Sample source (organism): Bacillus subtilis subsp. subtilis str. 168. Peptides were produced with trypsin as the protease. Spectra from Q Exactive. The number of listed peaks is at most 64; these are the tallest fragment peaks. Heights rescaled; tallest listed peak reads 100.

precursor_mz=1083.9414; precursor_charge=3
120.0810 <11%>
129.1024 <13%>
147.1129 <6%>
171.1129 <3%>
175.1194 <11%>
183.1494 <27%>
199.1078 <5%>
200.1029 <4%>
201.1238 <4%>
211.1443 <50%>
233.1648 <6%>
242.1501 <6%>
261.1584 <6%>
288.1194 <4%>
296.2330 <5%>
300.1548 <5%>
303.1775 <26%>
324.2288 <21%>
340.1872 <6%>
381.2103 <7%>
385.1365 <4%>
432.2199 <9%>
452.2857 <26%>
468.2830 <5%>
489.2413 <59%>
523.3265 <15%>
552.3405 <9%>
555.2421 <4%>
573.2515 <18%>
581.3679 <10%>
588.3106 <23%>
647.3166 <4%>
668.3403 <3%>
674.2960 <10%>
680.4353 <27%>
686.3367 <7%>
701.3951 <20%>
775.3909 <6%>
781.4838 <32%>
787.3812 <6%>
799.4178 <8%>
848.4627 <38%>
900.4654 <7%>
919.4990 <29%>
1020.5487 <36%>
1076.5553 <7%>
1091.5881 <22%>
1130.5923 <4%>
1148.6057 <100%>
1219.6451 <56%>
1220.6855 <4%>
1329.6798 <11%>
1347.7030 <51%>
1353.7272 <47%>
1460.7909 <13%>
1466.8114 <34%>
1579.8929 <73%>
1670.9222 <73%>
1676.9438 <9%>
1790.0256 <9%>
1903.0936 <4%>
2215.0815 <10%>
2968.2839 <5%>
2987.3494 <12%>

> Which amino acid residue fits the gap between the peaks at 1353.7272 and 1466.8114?
The match is leucine or isoleucine (L/I): gap 113.0842, residue mass 113.0841.

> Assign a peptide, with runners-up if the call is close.
KPELLVTPTSTADILPLIQAGATAFLVGEQR [0.99]

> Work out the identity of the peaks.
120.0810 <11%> imm. F
129.1024 <13%> unknown
147.1129 <6%> unknown
171.1129 <3%> int(TP-CO)
175.1194 <11%> y1
183.1494 <27%> int(LP-CO)
199.1078 <5%> int(TP)
200.1029 <4%> int(QA)
201.1238 <4%> int(VT)
211.1443 <50%> int(LP)
233.1648 <6%> int(FL-CO)
242.1501 <6%> int(IQ)
261.1584 <6%> int(FL)
288.1194 <4%> int(TAD)
296.2330 <5%> unknown
300.1548 <5%> int(TPT)
303.1775 <26%> y2
324.2288 <21%> int(ILP)
340.1872 <6%> int(PEL)
381.2103 <7%> unknown
385.1365 <4%> unknown
432.2199 <9%> y3
452.2857 <26%> int(PLIQ)
468.2830 <5%> b4
489.2413 <59%> y4
523.3265 <15%> int(PLIQA)
552.3405 <9%> int(PELLV)
555.2421 <4%> unknown
573.2515 <18%> int(PTSTAD)
581.3679 <10%> b5
588.3106 <23%> y5
647.3166 <4%> unknown
668.3403 <3%> unknown
674.2960 <10%> unknown
680.4353 <27%> b6
686.3367 <7%> unknown
701.3951 <20%> y6
775.3909 <6%> unknown
781.4838 <32%> b7
787.3812 <6%> unknown
799.4178 <8%> unknown
848.4627 <38%> y7
900.4654 <7%> unknown
919.4990 <29%> y8
1020.5487 <36%> y9
1076.5553 <7%> unknown
1091.5881 <22%> y10
1130.5923 <4%> y11-H2O
1148.6057 <100%> y11
1219.6451 <56%> y12
1220.6855 <4%> b12-H2O
1329.6798 <11%> unknown
1347.7030 <51%> y13
1353.7272 <47%> b13
1460.7909 <13%> y14
1466.8114 <34%> b14
1579.8929 <73%> b15
1670.9222 <73%> y16
1676.9438 <9%> b16
1790.0256 <9%> b17
1903.0936 <4%> unknown
2215.0815 <10%> unknown
2968.2839 <5%> unknown
2987.3494 <12%> unknown